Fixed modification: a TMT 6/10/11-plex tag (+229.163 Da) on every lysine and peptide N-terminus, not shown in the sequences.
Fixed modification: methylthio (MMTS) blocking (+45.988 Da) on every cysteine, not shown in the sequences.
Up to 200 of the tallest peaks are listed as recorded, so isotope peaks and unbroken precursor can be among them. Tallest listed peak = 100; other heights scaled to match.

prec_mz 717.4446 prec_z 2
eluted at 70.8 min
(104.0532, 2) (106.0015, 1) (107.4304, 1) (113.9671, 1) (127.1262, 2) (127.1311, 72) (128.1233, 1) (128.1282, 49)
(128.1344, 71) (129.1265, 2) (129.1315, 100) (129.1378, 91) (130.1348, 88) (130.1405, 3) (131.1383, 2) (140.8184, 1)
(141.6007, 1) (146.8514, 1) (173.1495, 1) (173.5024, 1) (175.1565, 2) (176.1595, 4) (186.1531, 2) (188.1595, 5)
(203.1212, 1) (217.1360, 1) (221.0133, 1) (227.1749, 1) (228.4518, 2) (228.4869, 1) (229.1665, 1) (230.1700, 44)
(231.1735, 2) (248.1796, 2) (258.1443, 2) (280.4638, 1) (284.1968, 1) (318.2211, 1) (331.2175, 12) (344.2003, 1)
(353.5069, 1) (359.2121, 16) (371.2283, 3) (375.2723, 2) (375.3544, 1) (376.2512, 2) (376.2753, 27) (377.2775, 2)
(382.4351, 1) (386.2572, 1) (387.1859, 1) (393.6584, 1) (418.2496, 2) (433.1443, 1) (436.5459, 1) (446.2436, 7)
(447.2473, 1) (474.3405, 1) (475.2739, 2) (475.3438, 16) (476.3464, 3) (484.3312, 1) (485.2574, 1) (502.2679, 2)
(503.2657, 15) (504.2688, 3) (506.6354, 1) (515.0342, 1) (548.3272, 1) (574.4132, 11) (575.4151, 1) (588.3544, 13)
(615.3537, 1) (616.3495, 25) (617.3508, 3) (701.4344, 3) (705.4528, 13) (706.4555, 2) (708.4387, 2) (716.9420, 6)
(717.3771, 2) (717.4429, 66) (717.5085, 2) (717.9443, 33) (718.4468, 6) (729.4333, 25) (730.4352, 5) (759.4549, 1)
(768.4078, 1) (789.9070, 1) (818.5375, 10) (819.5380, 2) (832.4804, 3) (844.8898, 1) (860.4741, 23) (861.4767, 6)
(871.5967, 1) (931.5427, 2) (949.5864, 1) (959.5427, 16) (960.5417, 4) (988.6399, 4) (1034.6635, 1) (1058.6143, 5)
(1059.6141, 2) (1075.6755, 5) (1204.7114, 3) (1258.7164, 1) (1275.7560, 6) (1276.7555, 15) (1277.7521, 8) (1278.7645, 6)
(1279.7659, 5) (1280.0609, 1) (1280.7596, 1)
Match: ESGILMVVK
Estimated probability: 0.99
Molecular formula: C59[13C]8H118N12[15N]2O17S
Calculated monoisotopic mass: 1432.8729 Da
Precursor mass error: +1.2 ppm
Matched intensity: 89%
Protein match: COX assembly mitochondrial protein (CMC1, G1T434)
Precursor neutral mass: 1432.875 Da
Fragment assignments: 376.2753 (y1) | 475.3438 (y2) | 574.4132 (y3) | 705.4528 (y4) | 818.5375 (y5) | 988.6399 (y7) | 1075.6755 (y8) | 359.2121 (b1) | 446.2436 (b2) | 503.2657 (b3) | 616.3495 (b4) | 729.4333 (b5) | 860.4741 (b6) | 959.5427 (b7) | 1058.6143 (b8) | 485.2574 (b3-H2O) | 331.2175 (a1) | 418.2496 (a2) | 475.2739 (a3) | 588.3544 (a4) | 701.4344 (a5) | 832.4804 (a6) | 931.5427 (a7) | 708.4387 (prec-H2O^2) | 717.4429 (prec^2) | 227.1749 (IL internal) | 258.1443 (SGI internal) | 284.1968 (GIL internal) | 344.2003 (LMV internal) | 371.2283 (SGIL internal) | 104.0532 (imm. M) | 230.1700 (tag ion) | 127.1262 (tag reporter) | 127.1311 (tag reporter) | 128.1233 (tag reporter) | 128.1282 (tag reporter) | 128.1344 (tag reporter) | 129.1265 (tag reporter) | 129.1315 (tag reporter) | 129.1378 (tag reporter) | 130.1348 (tag reporter) | 130.1405 (tag reporter) | 131.1383 (tag reporter) | 231.1735 (tag ion iso1) | 377.2775 (y1 iso1) | 447.2473 (b2 iso1) | 476.3464 (y2 iso1) | 504.2688 (b3 iso1) | 575.4151 (y3 iso1) | 617.3508 (b4 iso1) | 706.4555 (y4 iso1) | 717.9443 (prec^2 iso1) | 718.4468 (prec^2 iso2) | 730.4352 (b5 iso1) | 819.5380 (y5 iso1) | 861.4767 (b6 iso1) | 960.5417 (b7 iso1) | 1059.6141 (b8 iso1)

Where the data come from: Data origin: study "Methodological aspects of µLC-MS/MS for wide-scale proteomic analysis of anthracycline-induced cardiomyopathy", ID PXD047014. The sample was sourced from Oryctolagus cuniculus. Proteins were subjected to digestion with trypsin. Peptides were fragmented with HCD and the spectra were recorded on Q Exactive.